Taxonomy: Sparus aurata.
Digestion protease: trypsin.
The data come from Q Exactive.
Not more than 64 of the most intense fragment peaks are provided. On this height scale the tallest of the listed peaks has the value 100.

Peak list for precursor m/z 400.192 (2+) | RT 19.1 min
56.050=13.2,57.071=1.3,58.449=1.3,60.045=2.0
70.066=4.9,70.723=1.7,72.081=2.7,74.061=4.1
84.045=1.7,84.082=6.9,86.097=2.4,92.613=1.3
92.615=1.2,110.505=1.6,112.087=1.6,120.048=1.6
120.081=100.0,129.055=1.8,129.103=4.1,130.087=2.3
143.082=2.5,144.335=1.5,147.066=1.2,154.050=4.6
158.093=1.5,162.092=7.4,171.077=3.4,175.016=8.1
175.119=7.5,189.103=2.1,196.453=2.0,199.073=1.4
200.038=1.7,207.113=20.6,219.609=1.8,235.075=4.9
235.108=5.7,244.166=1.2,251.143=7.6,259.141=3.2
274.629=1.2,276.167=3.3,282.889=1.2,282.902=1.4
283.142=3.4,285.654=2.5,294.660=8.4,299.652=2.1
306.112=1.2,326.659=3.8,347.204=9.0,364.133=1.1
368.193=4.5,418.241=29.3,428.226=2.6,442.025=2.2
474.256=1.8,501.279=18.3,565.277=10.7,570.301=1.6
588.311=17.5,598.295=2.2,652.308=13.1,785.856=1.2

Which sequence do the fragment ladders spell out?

With a charge of 2+, the precursor at m/z 400.192 amounts to 798.369 Da as a neutral molecule.

y series, C-terminal end first, starting from the mass of water plus a proton (19.018):
y1 175.119: +156.101 = R
y2 276.167: +101.048 = T
y3 347.204: +71.037 = A
y4 418.241: +71.037 = A
y5 565.277: +147.036 = M(+15.99)
y6 652.308: +87.031 = S
From: last y ion; to: whole peptide (MH+); difference: 147.07 = F

It matches FSM(+15.99)AATR, which is 798.369 Da by calculation.

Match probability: 99%
Peak assignments: 175.12 = y1, 276.17 = y2, 347.20 = y3, 418.24 = y4, 565.28 = y5, 283.14 = y5(2+), 652.31 = y6, 326.66 = y6(2+), 235.11 = b2, 158.09 = y1-NH3, 259.14 = y2-NH3, 501.28 = y5-CH4SO, 251.14 = y5-CH4SO(2+), 274.63 = y5-NH3(2+), 588.31 = y6-CH4SO, 294.66 = y6-CH4SO(2+), 364.13 = b3-H2O, 207.11 = a2, 368.19 = precursor-CH4SO(2+), 143.08 = AA internal, 235.08 = SM(+15.99) internal, 306.11 = SM(+15.99)A internal, 60.05 = Imm-S, 74.06 = Imm-T, 112.09 = Imm-R-NH3, 120.08 = Imm-F